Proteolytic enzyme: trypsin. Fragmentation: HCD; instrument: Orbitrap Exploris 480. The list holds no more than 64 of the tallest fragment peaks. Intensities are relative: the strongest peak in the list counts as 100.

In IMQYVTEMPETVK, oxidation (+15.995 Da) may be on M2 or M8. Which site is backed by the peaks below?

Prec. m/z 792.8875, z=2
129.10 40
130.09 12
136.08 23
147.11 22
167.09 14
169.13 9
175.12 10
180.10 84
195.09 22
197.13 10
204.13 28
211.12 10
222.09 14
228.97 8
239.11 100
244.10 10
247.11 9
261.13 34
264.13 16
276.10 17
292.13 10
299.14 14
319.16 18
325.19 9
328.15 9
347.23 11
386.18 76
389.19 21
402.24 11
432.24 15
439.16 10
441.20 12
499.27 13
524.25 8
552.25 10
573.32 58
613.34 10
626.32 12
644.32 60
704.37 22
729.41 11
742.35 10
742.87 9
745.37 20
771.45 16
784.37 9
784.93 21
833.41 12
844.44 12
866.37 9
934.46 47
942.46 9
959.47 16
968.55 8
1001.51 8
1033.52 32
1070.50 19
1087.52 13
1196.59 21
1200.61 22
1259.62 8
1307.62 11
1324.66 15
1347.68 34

The site is M2, that is, IM(+15.99)QYVTEMPETVK. Checked against b(2)+ at 261.13, y(8)+ at 934.46 and y(9)+ at 1033.52: M2 fits, no fit for M8.

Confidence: 99%
Labelled peaks: y(1)-H2O+ (129.10), y(1)-NH3+ (130.09), Y immonium (136.08), y(1)+ (147.11), b(2)-CH4SO+ (197.13), b(2)+ (261.13), b(3)-CH4SO+ (325.19), int PET (328.15), y(3)+ (347.23), int M(+15.99)QY (439.16), a(4)+ (524.25), b(4)+ (552.25), y(5)+ (573.32), y(6)+ (704.37), parent-NH3++ (784.37), y(7)+ (833.41), y(8)+ (934.46), y(9)+ (1033.52), y(10)+ (1196.59), y(11)-NH3+ (1307.62), y(11)+ (1324.66)